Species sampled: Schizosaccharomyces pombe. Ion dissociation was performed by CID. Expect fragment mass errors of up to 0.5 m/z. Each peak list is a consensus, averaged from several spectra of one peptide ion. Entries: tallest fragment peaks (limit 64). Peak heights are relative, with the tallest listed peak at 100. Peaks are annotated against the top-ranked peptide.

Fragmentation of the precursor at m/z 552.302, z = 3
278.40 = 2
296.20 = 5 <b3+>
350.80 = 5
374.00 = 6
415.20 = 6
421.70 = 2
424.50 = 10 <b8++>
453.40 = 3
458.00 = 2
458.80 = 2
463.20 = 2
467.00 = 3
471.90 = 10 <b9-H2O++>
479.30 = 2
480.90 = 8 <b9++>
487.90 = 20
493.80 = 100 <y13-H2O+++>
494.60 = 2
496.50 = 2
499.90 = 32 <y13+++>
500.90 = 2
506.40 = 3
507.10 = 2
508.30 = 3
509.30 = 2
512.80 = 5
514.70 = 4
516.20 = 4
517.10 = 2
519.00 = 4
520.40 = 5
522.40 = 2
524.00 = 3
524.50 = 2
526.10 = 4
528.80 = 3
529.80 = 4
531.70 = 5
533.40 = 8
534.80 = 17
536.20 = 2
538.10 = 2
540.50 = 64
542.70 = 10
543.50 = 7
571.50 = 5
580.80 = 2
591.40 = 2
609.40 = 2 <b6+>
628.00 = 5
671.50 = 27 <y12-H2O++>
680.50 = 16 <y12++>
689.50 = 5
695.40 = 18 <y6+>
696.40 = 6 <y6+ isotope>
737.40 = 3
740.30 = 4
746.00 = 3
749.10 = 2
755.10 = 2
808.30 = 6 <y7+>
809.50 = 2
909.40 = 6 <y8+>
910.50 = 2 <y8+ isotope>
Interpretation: TGHSILHTLYGQSLK
Reliability: 99%
Theoretical neutral mass: 1653.8839 Da; Explained intensity: 48%; Bond coverage: 6 of 14; Stretches of unproven order: T1-G2, S4-L6, Y10-K15